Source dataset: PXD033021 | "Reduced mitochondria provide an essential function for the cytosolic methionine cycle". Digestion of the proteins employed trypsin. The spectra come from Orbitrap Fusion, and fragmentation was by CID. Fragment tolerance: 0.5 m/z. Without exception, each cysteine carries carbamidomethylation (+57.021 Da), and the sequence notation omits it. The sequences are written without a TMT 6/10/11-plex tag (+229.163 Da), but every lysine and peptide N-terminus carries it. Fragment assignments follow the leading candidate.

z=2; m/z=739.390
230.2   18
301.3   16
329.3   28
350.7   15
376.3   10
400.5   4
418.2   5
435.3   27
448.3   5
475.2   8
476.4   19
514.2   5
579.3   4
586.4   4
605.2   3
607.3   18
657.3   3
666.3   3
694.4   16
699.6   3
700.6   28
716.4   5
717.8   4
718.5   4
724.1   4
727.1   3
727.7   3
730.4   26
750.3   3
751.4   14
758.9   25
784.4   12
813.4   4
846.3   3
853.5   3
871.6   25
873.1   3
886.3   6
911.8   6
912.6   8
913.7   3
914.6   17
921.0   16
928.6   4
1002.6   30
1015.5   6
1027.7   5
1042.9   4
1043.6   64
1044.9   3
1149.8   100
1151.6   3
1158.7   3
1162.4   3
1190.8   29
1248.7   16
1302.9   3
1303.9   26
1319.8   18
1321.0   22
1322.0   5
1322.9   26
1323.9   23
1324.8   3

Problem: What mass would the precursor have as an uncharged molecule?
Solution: Subtract 1.00728 from the m/z and multiply the result by 2: 1476.765 Da.

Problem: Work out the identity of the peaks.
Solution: a1 (301.3) | b1 (329.3) | y3 (435.3) | a2 (448.3) | b2 (476.4) | a3 (579.3) | b3 (607.3) | b4 (694.4) | precursor-H2O^2+ (730.4) | b5 (751.4) | y6 (784.4) | y7-H2O (853.5) | y7 (871.6) | b6 (914.6) | y8 (1002.6) | a7 (1015.5) | b7 (1043.6) | y9 (1149.8) | b8 (1190.8) | b9 (1303.9)

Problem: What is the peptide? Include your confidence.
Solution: VFMSGYEFLR
Match confidence: 99%

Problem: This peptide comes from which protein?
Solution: Uncharacterized protein (PAPYR_1131, A0ABQ8UYL6), residues 82 to 91.